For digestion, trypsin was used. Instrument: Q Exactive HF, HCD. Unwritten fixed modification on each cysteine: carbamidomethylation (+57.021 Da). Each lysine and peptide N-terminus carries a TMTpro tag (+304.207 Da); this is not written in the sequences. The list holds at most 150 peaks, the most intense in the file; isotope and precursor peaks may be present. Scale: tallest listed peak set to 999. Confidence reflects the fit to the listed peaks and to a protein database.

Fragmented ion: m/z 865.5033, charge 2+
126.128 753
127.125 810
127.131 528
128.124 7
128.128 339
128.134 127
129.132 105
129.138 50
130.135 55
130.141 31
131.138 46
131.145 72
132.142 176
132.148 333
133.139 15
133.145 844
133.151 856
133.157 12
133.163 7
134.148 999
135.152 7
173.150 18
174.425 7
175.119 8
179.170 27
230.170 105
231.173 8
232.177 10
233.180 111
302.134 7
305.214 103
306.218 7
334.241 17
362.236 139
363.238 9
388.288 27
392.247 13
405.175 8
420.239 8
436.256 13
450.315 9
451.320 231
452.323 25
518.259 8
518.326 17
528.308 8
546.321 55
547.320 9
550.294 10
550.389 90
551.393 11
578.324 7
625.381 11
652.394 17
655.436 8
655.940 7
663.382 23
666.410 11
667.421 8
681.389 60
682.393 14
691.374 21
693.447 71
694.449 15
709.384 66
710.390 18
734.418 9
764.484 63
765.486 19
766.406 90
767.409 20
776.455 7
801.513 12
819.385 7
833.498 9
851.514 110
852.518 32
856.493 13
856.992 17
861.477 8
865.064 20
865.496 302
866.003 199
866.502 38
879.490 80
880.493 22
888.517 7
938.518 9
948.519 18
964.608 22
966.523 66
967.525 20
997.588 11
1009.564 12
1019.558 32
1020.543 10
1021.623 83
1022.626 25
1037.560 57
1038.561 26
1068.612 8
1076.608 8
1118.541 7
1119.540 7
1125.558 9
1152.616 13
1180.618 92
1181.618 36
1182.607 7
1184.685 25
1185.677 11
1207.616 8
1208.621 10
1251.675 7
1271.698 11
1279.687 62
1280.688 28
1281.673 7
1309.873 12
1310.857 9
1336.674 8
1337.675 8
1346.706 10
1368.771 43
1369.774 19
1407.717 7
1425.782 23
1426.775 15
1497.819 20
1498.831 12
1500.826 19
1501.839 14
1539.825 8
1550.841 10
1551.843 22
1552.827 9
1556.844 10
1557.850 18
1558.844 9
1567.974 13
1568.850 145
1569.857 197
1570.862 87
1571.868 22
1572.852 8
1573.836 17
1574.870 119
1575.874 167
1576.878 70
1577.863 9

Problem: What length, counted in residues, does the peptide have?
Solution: The peptide has 11 residues.

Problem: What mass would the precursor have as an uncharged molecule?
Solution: Neutral mass: 1728.992 Da; formula: (m/z − 1.00728) × 2.

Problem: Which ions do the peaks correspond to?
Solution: 126.128: reporter ion | 127.125: reporter ion | 127.131: reporter ion | 128.124: reporter ion | 128.128: reporter ion | 128.134: reporter ion | 129.132: reporter ion | 129.138: reporter ion | 130.135: reporter ion | 130.141: reporter ion | 131.138: reporter ion | 131.145: reporter ion | 132.142: reporter ion | 132.148: reporter ion | 133.139: reporter ion | 133.145: reporter ion | 133.151: reporter ion | 133.157: reporter ion | 134.148: reporter ion | 135.152: reporter ion | 302.134: int(SAE[+14.0157]) | 305.214: whole tag | 306.218: whole tag M+1 | 334.241: a1 | 362.236: b1 | 363.238: b1 M+1 | 405.175: int(PSYG) | 451.320: y1 | 452.323: y1 M+1 | 518.259: int(PSYGL) | 518.326: a3 | 528.308: b3-H2O | 546.321: b3 | 547.320: b3 M+1 | 550.389: y2 | 551.393: y2 M+1 | 681.389: a4 | 682.393: a4 M+1 | 691.374: b4-H2O | 693.447: y3 | 694.449: y3 M+1 | 709.384: b4 | 710.390: b4 M+1 | 764.484: y4 | 765.486: y4 M+1 | 766.406: b5 | 767.409: b5 M+1 | 833.498: y5-H2O | 851.514: y5 | 852.518: y5 M+1 | 856.493: parent-H2O++ | 856.992: parent-NH3++ | 861.477: b6-H2O | 879.490: b6 | 880.493: b6 M+1 | 948.519: b7-H2O | 964.608: y6 | 966.523: b7 | 967.525: b7 M+1 | 1009.564: a8 | 1019.558: b8-H2O | 1021.623: y7 | 1022.626: y7 M+1 | 1037.560: b8 | 1038.561: b8 M+1 | 1152.616: a9 | 1180.618: b9 | 1181.618: b9 M+1 | 1184.685: y8 | 1279.687: b10 | 1280.688: b10 M+1 | 1368.771: y10 | 1369.774: y10 M+1

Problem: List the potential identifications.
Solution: GPSYGLSAE[+14.0157]VK, fairly confident, 90%

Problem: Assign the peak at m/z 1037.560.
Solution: The ion observed at m/z 1037.560 is b8. It represents the first 8 residues (GPSYGLSA), charge 1+.

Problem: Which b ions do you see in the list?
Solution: b1, b3, b4, b5, b6, b7, b8, b9 and b10.

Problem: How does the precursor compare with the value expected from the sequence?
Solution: The m/z should be 865.5026 in theory, so the error is +0.8 ppm.